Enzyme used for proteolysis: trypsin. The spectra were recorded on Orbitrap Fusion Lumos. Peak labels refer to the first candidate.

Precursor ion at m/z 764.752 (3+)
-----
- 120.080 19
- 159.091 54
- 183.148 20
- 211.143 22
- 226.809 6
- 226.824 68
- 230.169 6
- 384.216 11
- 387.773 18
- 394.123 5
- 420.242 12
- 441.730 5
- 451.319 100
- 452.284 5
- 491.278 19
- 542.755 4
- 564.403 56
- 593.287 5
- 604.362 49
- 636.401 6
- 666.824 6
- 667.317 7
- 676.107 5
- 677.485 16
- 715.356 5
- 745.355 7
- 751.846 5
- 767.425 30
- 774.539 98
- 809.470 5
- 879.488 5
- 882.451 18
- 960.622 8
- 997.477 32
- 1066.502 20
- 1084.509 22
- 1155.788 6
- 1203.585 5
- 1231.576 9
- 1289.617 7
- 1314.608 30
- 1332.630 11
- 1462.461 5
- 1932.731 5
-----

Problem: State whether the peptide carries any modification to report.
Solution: Yes. Present: a TMTpro tag on the N-terminus and a TMTpro tag on K14.

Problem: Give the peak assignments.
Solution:
451.319,y1
564.403,y2
677.485,y3
774.539,y4
387.773,y4++
960.622,y5
420.242,b1
491.278,b2
604.362,b3
767.425,b4
882.451,b5
997.477,b6
1084.509,b7
1231.576,b8
1332.630,b9
1066.502,b7-H2O
1314.608,b9-H2O
1203.585,a8
183.148,int. PL-CO
211.143,int. PL
394.123,int. YDD
120.080,Imm-F
159.091,Imm-W

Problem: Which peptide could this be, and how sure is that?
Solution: [TMTpro]-DALYDDSFTWPLIK[TMTpro]
Assignment confidence: very high, 99%

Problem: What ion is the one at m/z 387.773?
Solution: Ion: y4++. m/z: 387.773. Corresponds to the last 4 residues (PLIK), charge 2+.

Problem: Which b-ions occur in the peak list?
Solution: b1, b2, b3, b4, b5, b6, b7, b8 and b9.